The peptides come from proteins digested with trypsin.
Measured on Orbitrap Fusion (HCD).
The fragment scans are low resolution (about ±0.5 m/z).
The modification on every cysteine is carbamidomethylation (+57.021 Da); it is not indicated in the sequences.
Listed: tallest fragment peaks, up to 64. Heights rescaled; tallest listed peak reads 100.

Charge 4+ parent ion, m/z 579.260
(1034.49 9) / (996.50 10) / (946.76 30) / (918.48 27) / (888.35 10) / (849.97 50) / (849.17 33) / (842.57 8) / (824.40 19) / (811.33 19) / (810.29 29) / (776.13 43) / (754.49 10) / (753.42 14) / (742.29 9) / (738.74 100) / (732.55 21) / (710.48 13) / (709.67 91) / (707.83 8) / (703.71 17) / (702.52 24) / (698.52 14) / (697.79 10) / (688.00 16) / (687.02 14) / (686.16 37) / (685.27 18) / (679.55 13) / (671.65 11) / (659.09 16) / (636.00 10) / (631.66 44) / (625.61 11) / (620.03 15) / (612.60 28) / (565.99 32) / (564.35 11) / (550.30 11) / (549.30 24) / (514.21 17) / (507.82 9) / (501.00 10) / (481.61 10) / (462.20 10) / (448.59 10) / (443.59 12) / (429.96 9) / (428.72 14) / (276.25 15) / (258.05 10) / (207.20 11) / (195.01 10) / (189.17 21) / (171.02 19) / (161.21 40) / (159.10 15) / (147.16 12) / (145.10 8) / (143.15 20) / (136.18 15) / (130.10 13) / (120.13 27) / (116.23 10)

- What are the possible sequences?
  1. TSAYGHFGREPDADGGFSWEK, probability 99%

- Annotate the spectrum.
  120.13 imm. F, 136.18 imm. Y, 147.16 y1, 159.10 imm. W, 161.21 a2, 171.02 b2-H2O, 189.17 b2, 276.25 y2, 462.20 y3, 549.30 y4, 550.30 y4 isotope, 631.66 y17+++, 709.67 y19+++, 738.74 y20+++, 753.42 y6, 776.13 y14++, 810.29 y7 or b16++, 849.17 y15++, 946.76 y17++, 996.50 y9

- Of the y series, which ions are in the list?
  y1, y2, y3, y4, y6, y9, y14, y15, y17, y19 and y20.

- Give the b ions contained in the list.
  b2.

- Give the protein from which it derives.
  S-adenosylmethionine synthase (metK, A9W731), residues 360 to 380.

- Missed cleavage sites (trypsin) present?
  missed=1; after R9.